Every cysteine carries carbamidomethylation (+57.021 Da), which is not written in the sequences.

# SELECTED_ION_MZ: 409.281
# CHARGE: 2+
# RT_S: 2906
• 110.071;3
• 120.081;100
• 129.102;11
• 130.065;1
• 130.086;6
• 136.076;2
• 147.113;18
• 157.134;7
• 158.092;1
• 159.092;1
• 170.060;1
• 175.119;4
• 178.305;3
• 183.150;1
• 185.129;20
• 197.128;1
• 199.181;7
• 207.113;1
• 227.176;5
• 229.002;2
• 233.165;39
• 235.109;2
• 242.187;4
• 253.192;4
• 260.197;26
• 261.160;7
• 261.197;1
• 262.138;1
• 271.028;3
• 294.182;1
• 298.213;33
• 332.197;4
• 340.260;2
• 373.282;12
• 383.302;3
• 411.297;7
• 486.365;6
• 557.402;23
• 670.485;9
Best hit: FLAIILK
Confidence: 20%
Alternative assignments: FLALILK (20%); FIAILIK (20%); FLALLLK (20%)
Leucine and isoleucine cannot be told apart here.
Neutral mass: 816.547 Da
Peak annotations for the first candidate:
m/z 120.08: immonium F
m/z 129.10: y1-H2O
m/z 130.09: y1-NH3
m/z 147.11: y1
m/z 157.13: LA-CO internal
m/z 185.13: LA internal
m/z 199.18: II-CO internal
m/z 227.18: II internal
m/z 233.17: a2
m/z 242.19: y2-H2O
m/z 260.20: y2
m/z 261.16: b2
m/z 298.21: LAI internal
m/z 332.20: b3
m/z 340.26: IIL internal
m/z 373.28: y3
m/z 411.30: LAII internal
m/z 486.37: y4
m/z 557.40: y5
m/z 670.49: y6

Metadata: Cleavage enzyme: trypsin. Instrument of acquisition: Orbitrap Fusion Lumos.